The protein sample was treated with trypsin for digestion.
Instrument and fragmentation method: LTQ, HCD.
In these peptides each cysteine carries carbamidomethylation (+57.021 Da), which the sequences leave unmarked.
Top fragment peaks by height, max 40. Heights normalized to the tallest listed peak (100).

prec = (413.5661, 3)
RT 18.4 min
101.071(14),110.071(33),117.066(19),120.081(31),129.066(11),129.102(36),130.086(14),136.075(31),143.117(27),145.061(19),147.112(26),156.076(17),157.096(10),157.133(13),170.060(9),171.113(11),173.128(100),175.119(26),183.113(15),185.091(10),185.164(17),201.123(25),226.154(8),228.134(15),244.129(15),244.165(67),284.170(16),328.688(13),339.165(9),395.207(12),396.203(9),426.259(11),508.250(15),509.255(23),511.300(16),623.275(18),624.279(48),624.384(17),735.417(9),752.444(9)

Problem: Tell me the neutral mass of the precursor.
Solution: A neutral mass of 1237.676 Da follows from (m/z − 1.00728) × 3.

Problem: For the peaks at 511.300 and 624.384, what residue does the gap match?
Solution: The observed gap, 113.084, agrees with the residue mass of leucine or isoleucine (L/I), 113.084.

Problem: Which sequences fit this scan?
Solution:
1. GSSGVVQLVQHK, probability 99%

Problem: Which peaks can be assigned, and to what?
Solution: 147.112 -> y1, 284.170 -> y2, 511.300 -> y4, 624.384 -> y5, 752.444 -> y6, 426.259 -> y7^2, 145.061 -> b2, 129.102 -> y1-H2O, 130.086 -> y1-NH3, 395.207 -> y3-NH3, 735.417 -> y6-NH3, 117.066 -> a2, 244.129 -> SGV internal, 101.071 -> immonium Q, 110.071 -> immonium H

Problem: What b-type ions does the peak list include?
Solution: b2.

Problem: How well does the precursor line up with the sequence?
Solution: The theoretical m/z is 413.5666, which gives an error of -1.1 ppm.

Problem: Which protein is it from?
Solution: Mitogen-activated protein kinase kinase 2 (MKK2, Q9S7U9), residues 79 to 90 (other genes whose proteins hold it: 2).

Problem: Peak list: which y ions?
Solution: y1, y2, y4, y5, y6 and y7.